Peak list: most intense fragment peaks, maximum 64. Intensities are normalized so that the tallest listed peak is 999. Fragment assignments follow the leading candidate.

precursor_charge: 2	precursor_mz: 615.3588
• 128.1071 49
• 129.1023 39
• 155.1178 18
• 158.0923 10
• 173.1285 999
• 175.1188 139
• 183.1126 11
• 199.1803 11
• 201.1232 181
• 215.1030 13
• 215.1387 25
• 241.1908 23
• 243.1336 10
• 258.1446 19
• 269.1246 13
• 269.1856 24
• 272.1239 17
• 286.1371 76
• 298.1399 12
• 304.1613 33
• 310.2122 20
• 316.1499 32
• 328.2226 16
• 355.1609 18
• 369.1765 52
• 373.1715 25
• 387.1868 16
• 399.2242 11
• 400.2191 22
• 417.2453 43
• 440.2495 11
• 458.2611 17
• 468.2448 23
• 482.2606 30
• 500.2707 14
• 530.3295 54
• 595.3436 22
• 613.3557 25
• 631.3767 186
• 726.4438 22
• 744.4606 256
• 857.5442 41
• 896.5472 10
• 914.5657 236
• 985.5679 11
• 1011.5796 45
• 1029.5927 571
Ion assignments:
158.0923 y1-NH3
173.1285 a2
175.1188 y1
183.1126 b2-H2O
201.1232 b2
215.1030 internal VD
215.1387 internal LT
243.1336 internal IE
272.1239 internal VDG
286.1371 internal DGL
298.1399 b3-H2O
304.1613 y2
310.2122 internal LLT-H2O
316.1499 b3
328.2226 internal LLT
355.1609 b4-H2O
373.1715 b4
399.2242 internal DGLL
400.2191 y3-NH3
417.2453 y3
468.2448 b5-H2O
530.3295 y4
631.3767 y5
726.4438 y6-H2O
744.4606 y6
857.5442 y7
896.5472 y8-H2O
914.5657 y8
1011.5796 y9-H2O
1029.5927 y9
Putative peptide: TVDGLLTLIER
Confidence: near certain
Lower-ranked matches: nothing close
Modifications: none
Molecular formula: C54H96N14O18
Theoretical neutral mass: 1228.7027 Da
Mass error: +0.3 ppm
Matched intensity: 89%
Bonds covered: 9 of 10
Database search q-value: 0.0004
Protein's organism: Spodoptera frugiperda
Precursor neutral mass: 1228.703 Da
Order not shown by the fragments: T1-V2

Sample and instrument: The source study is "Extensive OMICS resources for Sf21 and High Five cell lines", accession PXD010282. Species listed for the study: Spodoptera frugiperda and Trichoplusia ni. Sample details: strain: Sf21; material: cells; extract: tryptic peptides, high pH reversed-phase prefractionated; method: MaxQuant Andromeda peak list, HCD FTMS. The protease used was trypsin. Where isotope peaks gave a fragment's charge, it was converted to its singly charged m/z.